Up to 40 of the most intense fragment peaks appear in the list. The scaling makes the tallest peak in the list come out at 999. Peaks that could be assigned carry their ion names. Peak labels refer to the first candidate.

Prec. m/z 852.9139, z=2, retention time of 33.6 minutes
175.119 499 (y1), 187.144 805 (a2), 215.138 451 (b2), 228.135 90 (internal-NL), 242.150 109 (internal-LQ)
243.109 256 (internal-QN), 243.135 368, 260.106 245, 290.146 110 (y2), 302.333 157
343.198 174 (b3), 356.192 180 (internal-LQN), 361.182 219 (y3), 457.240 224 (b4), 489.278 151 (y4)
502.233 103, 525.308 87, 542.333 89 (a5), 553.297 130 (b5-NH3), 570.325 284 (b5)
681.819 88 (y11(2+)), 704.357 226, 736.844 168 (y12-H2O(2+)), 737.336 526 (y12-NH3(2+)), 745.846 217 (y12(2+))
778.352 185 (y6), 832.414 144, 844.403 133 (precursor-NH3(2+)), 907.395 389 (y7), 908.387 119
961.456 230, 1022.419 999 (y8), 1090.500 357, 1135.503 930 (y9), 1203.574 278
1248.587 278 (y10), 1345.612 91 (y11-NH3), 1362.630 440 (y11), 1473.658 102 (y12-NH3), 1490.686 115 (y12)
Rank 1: TLQNLIDEC[Carbamidomethyl]EKADR [secure, 99%]
Modifications: carbamidomethylation on C9; Monoisotopic mass: 1703.8148 Da; Precursor mass error: -0.9 ppm; Intensity explained: 78%; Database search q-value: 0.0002; Protein: Kinase/ NEK / Serine/threonine protein kinase (QR46_4803, A0A132NME0); Protein's organism: Giardia duodenalis

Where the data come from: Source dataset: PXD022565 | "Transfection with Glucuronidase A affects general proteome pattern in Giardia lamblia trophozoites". The analysed material came from Giardia duodenalis assemblage B. Recorded for this sample: strain: WBC6; material: trophozoites; genotype: wild type (untransfected); medium: modified TYI-S-33. Peptides were generated by digestion with trypsin. Mass spectrometer Q Exactive HF, fragmentation HCD.